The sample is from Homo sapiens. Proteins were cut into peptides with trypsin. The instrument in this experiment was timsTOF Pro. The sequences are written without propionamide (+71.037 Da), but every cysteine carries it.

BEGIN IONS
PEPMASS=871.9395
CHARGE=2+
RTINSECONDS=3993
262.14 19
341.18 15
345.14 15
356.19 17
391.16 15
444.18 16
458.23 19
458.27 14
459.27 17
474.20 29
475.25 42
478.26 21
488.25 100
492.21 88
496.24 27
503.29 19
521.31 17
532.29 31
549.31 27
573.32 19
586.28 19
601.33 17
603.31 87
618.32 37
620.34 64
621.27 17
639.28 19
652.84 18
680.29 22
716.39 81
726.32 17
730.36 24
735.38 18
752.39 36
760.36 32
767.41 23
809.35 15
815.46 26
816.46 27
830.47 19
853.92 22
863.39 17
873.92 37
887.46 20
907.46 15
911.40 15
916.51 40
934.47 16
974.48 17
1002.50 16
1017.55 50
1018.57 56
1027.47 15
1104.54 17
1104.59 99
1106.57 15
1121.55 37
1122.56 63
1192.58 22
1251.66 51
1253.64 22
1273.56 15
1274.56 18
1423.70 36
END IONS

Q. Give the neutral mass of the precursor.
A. Taking the proton mass 1.00728 off the m/z and then multiplying by 2 gives 1741.864 Da.

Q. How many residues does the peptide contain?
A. 16 residues.

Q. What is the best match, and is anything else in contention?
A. FTAGDFSTTVIQNVN[+0.9840]K - 90%; else FTAGDFSTTVIQN[+0.9840]VNK - 10%
The site of the modification is ambiguous.

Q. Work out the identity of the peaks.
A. 262.14: y2; 475.25: y4; 603.31: y5; 716.39: y6; 815.46: y7; 916.51: y8; 1017.55: y9; 1104.59: y10; 1251.66: y11; 1423.70: y13; 492.21: b5; 639.28: b6; 726.32: b7; 1027.47: b10; 458.23: y4-NH3; 586.28: y5-NH3; 474.20: b5-H2O; 621.27: b6-H2O; 809.35: b8-H2O; 1122.56: b11-H2O; 345.14: int TAGD; 356.19: int IQN; 816.46: y7 iso1

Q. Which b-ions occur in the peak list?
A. b5, b6, b7 and b10.

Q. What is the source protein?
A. V-type proton ATPase subunit D (ATP6V1D, Q9Y5K8), residues 74 to 89.

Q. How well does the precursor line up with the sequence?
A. From the calculated m/z, 871.9334, an error of +7.0 ppm follows.